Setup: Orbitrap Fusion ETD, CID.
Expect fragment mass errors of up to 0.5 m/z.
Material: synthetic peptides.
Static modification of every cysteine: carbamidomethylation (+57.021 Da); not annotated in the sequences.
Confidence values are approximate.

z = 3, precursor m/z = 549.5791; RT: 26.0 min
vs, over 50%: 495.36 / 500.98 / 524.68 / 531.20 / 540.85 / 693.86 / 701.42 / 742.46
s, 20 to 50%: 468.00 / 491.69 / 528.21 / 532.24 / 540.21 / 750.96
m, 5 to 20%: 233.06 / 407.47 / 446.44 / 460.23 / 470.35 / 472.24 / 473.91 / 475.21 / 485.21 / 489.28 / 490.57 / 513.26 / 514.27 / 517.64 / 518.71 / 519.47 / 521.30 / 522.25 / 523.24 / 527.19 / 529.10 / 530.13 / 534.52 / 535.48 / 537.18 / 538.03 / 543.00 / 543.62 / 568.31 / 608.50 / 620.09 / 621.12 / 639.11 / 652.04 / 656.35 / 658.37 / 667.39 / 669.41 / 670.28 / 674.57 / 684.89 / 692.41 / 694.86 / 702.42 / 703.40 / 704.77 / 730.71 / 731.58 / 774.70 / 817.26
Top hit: YPAVHVYM[Oxidation]DGDHVAG
How sure: 99%
Other contenders: none
Modifications: oxidation on M8 | Elemental formula: C73H103N19O23S | Calculated monoisotopic mass: 1645.7195 Da | Precursor mass error: -2.4 ppm | Share of listed intensity explained: 49%
Identified fragments: y14²⁺ = 742.46, y14³⁺ = 495.36, y13²⁺ = 693.86, b14³⁺ = 524.68, b13³⁺ = 500.98, b12²⁺ = 701.42, y10²⁺ = 540.21, b12³⁺ = 468.00, b13²⁺ = 750.96, b8²⁺ = 489.28, y7 = 670.28, b6 = 667.39, y8 = 817.26, y12²⁺ = 658.37, b5 = 568.31, a2 = 233.06